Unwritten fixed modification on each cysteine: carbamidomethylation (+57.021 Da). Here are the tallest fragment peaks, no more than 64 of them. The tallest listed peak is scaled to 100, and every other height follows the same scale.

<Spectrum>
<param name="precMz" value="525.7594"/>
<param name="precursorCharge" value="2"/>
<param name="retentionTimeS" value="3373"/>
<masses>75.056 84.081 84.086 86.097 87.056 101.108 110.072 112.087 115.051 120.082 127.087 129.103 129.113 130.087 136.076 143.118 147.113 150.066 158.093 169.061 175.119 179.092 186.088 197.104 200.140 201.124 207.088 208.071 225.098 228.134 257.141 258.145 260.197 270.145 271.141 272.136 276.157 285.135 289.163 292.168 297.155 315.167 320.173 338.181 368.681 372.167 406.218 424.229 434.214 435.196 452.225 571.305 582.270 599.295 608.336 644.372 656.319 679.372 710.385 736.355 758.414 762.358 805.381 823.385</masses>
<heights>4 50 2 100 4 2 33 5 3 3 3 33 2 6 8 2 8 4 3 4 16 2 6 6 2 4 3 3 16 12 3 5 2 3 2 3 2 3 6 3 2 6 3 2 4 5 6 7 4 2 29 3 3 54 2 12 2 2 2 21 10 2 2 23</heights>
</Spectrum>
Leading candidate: GGLSHFYNR, high
Modified residues: none | Molecular formula: C47H67N15O13 | Calculated monoisotopic mass: 1049.5043 Da | Precursor mass error: -0.0 ppm | Bond coverage: 7 of 8 | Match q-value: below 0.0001 | From protein: Uncharacterized protein (LtaPh_2916800, A0A640KLS8) | Location: 72-80 | Measured neutral mass: 1049.504 Da
Fragment assignments: 86.097 is Imm-L/I, 87.056 is a2, 110.072 is Imm-H, 112.087 is Imm-R-NH3, 115.051 is b2, 120.082 is Imm-F, 129.113 is Imm-R, 136.076 is Imm-Y, 158.093 is y1-NH3, 175.119 is y1, 197.104 is internal SH-CO, 200.140 is a3, 201.124 is internal LS, 207.088 is internal SH-H2O, 225.098 is internal SH, 228.134 is b3, 257.141 is internal HF-CO, 258.145 is internal GLS, 272.136 is y2-NH3, 285.135 is internal HF, 289.163 is y2, 297.155 is b4-H2O, 315.167 is b4, 320.173 is internal LSH-H2O, 338.181 is internal LSH, 368.681 is y5²⁺, 372.167 is internal SHF, 424.229 is a5, 434.214 is b5-H2O, 435.196 is y3-NH3, 452.225 is b5, 582.270 is y4-NH3, 599.295 is b6, 736.355 is y5, 762.358 is b7, 805.381 is y6-H2O, 823.385 is y6

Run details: Species in the dataset: Leishmania tarentolae and Trypanosoma cruzi cruzi. Enzyme: trypsin. These spectra were measured on Q Exactive.